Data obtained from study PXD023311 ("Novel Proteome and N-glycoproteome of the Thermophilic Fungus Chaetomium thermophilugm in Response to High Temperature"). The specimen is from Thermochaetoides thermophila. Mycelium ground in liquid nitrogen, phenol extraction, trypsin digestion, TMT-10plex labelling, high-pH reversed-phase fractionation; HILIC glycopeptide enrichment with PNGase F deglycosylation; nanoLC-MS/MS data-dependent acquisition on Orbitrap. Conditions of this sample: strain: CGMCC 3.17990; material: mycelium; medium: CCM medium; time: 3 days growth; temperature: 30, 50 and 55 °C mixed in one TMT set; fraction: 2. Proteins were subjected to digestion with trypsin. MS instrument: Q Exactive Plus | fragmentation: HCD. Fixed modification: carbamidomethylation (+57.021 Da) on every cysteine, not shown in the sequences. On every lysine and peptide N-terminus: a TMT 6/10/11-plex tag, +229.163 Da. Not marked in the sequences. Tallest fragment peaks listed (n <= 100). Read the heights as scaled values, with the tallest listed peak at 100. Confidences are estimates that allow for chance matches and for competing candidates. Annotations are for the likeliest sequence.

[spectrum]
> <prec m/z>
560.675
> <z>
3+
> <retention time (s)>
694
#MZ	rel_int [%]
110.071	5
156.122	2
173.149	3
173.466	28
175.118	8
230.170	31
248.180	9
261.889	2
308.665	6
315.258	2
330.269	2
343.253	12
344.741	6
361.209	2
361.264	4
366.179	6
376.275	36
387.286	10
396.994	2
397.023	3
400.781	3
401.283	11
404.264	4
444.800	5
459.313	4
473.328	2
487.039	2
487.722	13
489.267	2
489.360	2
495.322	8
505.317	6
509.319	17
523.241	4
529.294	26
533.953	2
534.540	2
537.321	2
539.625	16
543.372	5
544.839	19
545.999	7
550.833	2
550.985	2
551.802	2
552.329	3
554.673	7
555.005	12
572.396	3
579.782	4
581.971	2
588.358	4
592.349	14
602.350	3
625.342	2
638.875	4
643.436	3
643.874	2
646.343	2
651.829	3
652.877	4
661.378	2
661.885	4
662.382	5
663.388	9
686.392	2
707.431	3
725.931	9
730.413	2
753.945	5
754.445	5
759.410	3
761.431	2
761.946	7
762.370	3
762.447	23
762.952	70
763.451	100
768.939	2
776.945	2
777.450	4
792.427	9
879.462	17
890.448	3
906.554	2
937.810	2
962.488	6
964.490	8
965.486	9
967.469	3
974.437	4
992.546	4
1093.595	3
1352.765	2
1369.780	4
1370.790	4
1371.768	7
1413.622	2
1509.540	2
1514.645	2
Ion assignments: 376.275 (y1) | 505.317 (y2) | 592.349 (y3) | 663.388 (y4) | 792.427 (y5) | 879.462 (y6) | 992.546 (y7) | 1093.595 (y8) | 344.741 (b2^2) | 401.283 (b3^2) | 444.800 (b4^2) | 509.319 (b5^2) | 544.839 (b6^2) | 588.358 (b7^2) | 652.877 (b8^2) | 643.874 (b8-H2O^2) | 554.673 (parent-H2O^3) | 555.005 (parent-NH3^3) | 230.170 (tag ion)
ID: KTISEASEK [0.99]
Modified residues: only the fixed ones; Calculated monoisotopic mass: 1679.0074 Da; Source protein: Reverse transcriptase domain-containing protein (CTHT_0008870, G0S062); Protein positions: 198-206; Protein's organism: Chaetomium thermophilum; Order not shown by the fragments: none